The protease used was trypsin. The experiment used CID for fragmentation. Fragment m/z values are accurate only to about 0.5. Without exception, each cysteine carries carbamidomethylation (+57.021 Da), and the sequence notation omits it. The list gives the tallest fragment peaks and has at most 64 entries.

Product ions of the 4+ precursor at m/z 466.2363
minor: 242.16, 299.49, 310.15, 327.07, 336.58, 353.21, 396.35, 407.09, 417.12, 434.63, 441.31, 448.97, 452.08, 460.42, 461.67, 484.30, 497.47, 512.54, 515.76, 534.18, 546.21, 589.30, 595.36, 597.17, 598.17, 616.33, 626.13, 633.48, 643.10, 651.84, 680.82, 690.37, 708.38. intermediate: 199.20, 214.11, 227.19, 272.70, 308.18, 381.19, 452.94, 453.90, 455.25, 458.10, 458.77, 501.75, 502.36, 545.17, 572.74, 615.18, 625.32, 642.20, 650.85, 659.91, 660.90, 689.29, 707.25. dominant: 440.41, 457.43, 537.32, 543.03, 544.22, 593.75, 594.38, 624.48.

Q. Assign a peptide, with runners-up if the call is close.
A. KPEEITKEEYASFYK
How sure: 0.99
Alternatives: none in contention

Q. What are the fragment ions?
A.
mz,ion
457.43,y3
624.48,b10^2
440.41,b11^3
544.22,y4
543.03,b9^2
650.85,b11-18^2
572.74,b14^3 or y14-18^3
659.91,b11^2
308.18,y5^2
545.17,y4+i
615.18,y5
272.70,y4^2
327.07,a3
310.15,y2
597.17,b5 or y5-18
633.48,y10^2
484.30,b4
616.33,y5+i